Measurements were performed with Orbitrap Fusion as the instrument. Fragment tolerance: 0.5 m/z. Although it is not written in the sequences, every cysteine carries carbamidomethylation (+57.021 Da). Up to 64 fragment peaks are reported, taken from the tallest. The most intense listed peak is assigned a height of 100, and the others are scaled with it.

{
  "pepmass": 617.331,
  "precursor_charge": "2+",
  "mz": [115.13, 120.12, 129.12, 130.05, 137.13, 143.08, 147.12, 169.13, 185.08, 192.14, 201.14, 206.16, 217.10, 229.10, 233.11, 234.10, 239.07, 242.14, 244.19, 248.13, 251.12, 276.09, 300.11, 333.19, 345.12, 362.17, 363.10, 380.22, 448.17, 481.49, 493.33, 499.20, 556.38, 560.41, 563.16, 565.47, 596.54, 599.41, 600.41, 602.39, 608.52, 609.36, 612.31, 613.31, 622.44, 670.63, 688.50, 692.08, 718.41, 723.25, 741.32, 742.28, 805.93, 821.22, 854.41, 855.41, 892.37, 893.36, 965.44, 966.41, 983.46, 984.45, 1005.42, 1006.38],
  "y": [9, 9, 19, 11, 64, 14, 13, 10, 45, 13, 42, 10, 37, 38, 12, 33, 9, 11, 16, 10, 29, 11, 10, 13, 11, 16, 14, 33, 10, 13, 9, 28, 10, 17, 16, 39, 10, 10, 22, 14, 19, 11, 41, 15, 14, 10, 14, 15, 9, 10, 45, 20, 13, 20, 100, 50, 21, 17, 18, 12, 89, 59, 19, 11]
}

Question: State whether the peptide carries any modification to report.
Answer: Yes, it is modified: a heavy SILAC label on K2 and a heavy SILAC label on R10.

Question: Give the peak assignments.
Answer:
ion	m/z
y1	185.08
y2	300.11
y4	499.20
y5	612.31
y6	741.32
y7	854.41
y8	983.46
y9^2	560.41
b2	251.12
b3	380.22
b4	493.33
y8-18	965.44
b2-18	233.11
b2-17	234.10
b3-18	362.17
b6-17	718.41
precursor-18^2	608.52
y5 13C	613.31
y6 13C	742.28
y7 13C	855.41
y8 13C	984.45

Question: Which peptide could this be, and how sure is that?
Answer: NK[+8.0142]ELEIAQDR[+10.0083]
Estimated probability: 0.99
Not ruled out: -